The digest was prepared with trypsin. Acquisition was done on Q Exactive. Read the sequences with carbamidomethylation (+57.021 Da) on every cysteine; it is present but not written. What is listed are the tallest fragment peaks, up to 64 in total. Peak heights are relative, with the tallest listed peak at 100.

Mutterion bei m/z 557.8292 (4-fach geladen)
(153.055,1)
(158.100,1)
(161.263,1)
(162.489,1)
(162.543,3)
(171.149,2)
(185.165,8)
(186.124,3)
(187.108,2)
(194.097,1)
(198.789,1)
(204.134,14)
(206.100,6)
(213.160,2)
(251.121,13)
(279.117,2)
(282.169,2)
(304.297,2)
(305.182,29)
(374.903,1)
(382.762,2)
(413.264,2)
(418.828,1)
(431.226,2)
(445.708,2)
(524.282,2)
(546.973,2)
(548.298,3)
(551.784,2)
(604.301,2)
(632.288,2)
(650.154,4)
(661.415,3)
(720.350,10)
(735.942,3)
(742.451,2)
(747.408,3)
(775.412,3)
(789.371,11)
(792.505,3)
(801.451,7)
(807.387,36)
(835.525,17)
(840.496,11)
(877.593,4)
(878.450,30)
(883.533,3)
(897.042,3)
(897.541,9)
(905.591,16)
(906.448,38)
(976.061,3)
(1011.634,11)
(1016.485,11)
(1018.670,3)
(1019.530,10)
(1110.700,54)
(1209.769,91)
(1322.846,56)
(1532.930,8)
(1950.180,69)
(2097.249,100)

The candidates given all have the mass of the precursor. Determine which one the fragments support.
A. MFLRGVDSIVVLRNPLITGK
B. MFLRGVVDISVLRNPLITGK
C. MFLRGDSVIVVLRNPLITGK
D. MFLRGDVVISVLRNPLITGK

Answer: C

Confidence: 0.99
Identified fragments: 2097.249 y19+, 1209.769 y11+, 1950.180 y18+, 1322.846 y12+, 1110.700 y10+, 906.448 b8+, 807.387 b7+, 878.450 a8+, 305.182 y3+, 204.134 y2+, 251.121 a2+, 1011.634 y9+, 789.371 b7-H2O+, 720.350 b6+, 1019.530 b9+, 185.165 internal-VI-CO, 548.298 b4+, 186.124 y2-H2O+, 279.117 b2+, 742.451 y7+, 187.108 y2-NH3+, 213.160 internal-VI